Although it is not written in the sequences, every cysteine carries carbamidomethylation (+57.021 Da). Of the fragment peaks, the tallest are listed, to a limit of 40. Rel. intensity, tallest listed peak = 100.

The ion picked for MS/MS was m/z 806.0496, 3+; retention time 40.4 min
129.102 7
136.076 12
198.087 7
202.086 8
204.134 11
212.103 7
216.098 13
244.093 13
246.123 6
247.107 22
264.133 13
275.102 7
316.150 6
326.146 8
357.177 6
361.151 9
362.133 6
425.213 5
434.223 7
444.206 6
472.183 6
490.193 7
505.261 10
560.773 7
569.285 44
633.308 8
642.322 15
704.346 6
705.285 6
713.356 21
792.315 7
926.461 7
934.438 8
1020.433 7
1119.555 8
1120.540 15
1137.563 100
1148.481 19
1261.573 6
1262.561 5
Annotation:
ion	m/z
y2	204.134
y4	434.223
y5	505.261
y6	642.322
y7	713.356
y9	926.461
y11	1137.563
y11^2+	569.285
y1-H2O	129.102
y3-NH3	316.150
y11-H2O	1119.555
y11-NH3	1120.540
y11-NH3^2+	560.773
b2-NH3	275.102
b3-H2O	361.151
b3-NH3	362.133
b4-NH3	490.193
b6-H2O	705.285
b7-H2O	792.315
b9-H2O	1020.433
b10-H2O	1148.481
b11-H2O	1261.573
b11-NH3	1262.561
a2	264.133
SQ-H2O internal	198.087
PN internal	212.103
SQ internal	216.098
DQ internal	244.093
PNN internal	326.146
LDQ internal	357.177
PNNV internal	425.213
SLDQ internal	444.206
PNNVAH internal	633.308
Imm-Y	136.076
Putative peptide: QYSQSESLDQIPNNVAHATEGK - 90%
Calculated monoisotopic mass: 2415.1302 Da; Mass error: -1.4 ppm; Share of listed intensity explained: 89%; Protein match: Mitogen-activated protein kinase kinase kinase 14 (MAP3K14, Q99558); Residues: 107-128; Organism: Homo sapiens; Observed mass: 2415.127 Da

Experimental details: Biological source: Homo sapiens. Peptides were produced with trypsin as the protease. Which fragmentation method? HCD.